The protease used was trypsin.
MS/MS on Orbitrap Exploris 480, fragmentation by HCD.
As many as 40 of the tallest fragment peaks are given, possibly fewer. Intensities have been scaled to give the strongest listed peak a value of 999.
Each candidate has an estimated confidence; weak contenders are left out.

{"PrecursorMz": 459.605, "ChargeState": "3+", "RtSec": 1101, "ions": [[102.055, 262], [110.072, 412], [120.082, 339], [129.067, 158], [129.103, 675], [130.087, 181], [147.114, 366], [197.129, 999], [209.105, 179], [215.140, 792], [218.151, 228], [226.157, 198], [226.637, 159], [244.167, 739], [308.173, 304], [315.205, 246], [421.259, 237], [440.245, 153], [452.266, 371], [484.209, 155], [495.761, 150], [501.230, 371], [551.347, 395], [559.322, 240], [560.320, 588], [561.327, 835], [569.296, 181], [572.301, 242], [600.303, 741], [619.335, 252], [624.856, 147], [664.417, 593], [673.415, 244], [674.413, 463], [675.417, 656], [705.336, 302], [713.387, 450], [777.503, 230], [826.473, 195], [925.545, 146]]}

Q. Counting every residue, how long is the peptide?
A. 13 residues in total.

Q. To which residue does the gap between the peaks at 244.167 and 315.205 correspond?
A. The gap equals 71.038 and corresponds to alanine (A), which has a residue mass of 71.037.

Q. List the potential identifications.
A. KGEADVLLVHAPK (confident)

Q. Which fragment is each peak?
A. {"102.055": "E immonium", "110.072": "H immonium", "129.103": "y1-H2O", "130.087": "y1-NH3", "147.114": "y1", "226.157": "y2-H2O", "226.637": "y4^2", "244.167": "y2", "308.173": "internal-VHA", "315.205": "y3", "421.259": "internal-LVHA", "452.266": "y4", "484.209": "b5-NH3", "501.230": "b5", "600.303": "b6", "624.856": "y12^2", "664.417": "y6", "713.387": "b7", "777.503": "y7", "826.473": "b8", "925.545": "b9"}

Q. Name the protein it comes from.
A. Tungstate transport system substrate-binding protein (SAMN02745219_01144, A0A1M6E8P0, Desulfofundulus thermosubterraneus), residues 91 to 103.

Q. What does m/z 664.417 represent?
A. The identity of the m/z 664.417 peak is y6: the last 6 residues (LVHAPK), charge 1+.